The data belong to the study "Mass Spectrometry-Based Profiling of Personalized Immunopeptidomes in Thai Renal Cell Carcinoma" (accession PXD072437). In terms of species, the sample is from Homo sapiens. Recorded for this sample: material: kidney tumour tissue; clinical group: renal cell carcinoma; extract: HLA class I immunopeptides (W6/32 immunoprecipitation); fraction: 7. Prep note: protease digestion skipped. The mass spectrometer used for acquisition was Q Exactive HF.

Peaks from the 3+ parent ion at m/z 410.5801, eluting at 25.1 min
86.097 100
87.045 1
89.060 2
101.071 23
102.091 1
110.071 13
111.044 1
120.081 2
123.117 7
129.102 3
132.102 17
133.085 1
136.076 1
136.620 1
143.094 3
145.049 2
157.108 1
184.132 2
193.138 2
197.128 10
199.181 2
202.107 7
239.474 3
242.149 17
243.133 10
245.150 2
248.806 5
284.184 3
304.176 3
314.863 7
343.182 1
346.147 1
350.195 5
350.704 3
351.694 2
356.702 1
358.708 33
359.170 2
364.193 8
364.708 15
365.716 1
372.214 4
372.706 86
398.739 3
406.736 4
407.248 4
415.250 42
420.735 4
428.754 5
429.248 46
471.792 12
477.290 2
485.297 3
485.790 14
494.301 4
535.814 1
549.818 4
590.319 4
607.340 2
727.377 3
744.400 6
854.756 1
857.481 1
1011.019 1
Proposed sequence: RRFFHLIQL
Probability: 0.99
Modified residues: none
Mass error: -0.7 ppm
Bond coverage: 6 of 8
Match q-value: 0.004
Source protein: Dedicator of cytokinesis protein 9 (DOCK9, Q9BZ29)
Residues: 199-207
Taxon: Homo sapiens
Measured neutral mass: 1228.718 Da
Ion assignments:
- imm. L/I, 86.097
- imm. Q, 101.071
- imm. H, 110.071
- imm. F, 120.081
- y1+, 132.102
- b2++, 157.108
- y2-H2O+, 242.149
- y2-NH3+, 243.133
- b4++, 304.176
- b5-NH3++, 364.193
- b5++, 372.706
- b6-NH3++, 420.735
- b6++, 429.248
- b7++, 485.790
- b8++, 549.818
- b4-NH3+, 590.319
- b4+, 607.340
- b5-NH3+, 727.377
- b5+, 744.400
- b6+, 857.481